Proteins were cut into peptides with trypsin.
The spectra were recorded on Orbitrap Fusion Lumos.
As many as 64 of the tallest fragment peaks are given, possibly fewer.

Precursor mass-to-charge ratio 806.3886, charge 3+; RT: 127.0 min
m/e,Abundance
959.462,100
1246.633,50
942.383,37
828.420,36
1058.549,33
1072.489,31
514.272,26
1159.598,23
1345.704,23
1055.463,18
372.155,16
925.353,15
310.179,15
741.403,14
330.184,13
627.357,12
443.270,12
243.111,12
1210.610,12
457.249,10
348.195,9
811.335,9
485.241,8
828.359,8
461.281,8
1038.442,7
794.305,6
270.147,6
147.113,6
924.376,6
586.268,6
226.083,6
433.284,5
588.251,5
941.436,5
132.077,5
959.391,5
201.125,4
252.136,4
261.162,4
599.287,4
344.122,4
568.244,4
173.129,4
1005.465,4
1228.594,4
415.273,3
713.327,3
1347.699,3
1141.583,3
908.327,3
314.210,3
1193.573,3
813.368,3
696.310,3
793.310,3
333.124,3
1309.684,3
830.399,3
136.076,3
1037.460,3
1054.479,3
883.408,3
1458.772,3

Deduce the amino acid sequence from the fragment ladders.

The precursor at m/z 806.3886, charge 3+, has a neutral mass of 2416.144 Da.

y ions: C-terminus first, starting mass water plus a proton (19.018):
y1 147.113: +128.095 = K
y2 310.179: +163.066 = Y
y3 457.249: +147.070 = F
y4 514.272: +57.023 = G
y5 627.357: +113.085 = L/I
y6 741.403: +114.046 = N
y7 828.420: +87.017 = S
y8 959.462: +131.042 = M
y9 1058.549: +99.087 = V
y10 1159.598: +101.049 = T
y11 1246.633: +87.035 = S
y12 1345.704: +99.071 = V
y13 1458.772: +113.068 = L/I
What remains between the final y ion and the whole peptide (MH+)? 958.38 = unidentified residues

b series, N-terminal end first, starting from the mass of a proton (1.007):
b2 243.111: +242.104 = a gap consistent with N + Q
b3 372.155: +129.044 = E
b4 485.241: +113.086 = L/I
b5 599.287: +114.046 = N
b6 713.327: +114.040 = N
b7 828.359: +115.032 = D
b8 959.391: +131.032 = M
b9 1072.489: +113.098 = L/I

What the steps support is [242.104 Da]ELNNDMLVSTVMSNLGFYK; they leave the rest open. Any L could be I.

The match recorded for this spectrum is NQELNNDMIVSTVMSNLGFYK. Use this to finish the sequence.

NQ accounts for the 242.104 gap (calc. 242.102).
Peptide mass: 2416.140 Da (calculated).

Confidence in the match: 0.99
Assignments: Imm-Y at 136.076, y1 at 147.113, int. TV-CO at 173.129, int. TV at 201.125, b2-NH3 at 226.083, b2 at 243.111, y2 at 310.179, int. MSN at 333.124, int. NND at 344.122, b3 at 372.155, y3 at 457.249, b4 at 485.241, y4 at 514.272, b5 at 599.287, y5 at 627.357, b6-NH3 at 696.310, b6 at 713.327, y6 at 741.403, b7-NH3 at 811.335, b7 at 828.359, y7 at 828.420, b8-NH3 at 942.383, b8 at 959.391, y8 at 959.462, b9-H2O at 1054.479, b9-NH3 at 1055.463, y9 at 1058.549, b9 at 1072.489, y10-H2O at 1141.583, y10 at 1159.598, y11-H2O at 1228.594, y11 at 1246.633, y12 at 1345.704, y13 at 1458.772